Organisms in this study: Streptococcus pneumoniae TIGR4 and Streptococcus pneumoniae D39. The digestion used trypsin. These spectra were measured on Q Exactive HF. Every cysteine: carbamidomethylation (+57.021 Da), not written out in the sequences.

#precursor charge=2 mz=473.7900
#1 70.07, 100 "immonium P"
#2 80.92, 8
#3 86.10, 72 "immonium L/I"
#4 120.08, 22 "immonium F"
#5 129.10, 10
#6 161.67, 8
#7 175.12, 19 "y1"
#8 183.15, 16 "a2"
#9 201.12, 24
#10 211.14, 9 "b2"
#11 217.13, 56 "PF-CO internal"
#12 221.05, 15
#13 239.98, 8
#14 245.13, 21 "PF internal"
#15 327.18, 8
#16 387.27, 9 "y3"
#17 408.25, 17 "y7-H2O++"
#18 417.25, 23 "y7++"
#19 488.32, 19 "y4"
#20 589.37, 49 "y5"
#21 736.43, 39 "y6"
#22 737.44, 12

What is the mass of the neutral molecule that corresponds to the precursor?
With 1.00728 as the proton mass, (m/z − 1.00728) × 2 = 945.565 Da.

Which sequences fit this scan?
IPFTTLVR (confidence 99%)

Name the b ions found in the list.
b2.

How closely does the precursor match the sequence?
Computed m/z 473.7897, giving +0.7 ppm error.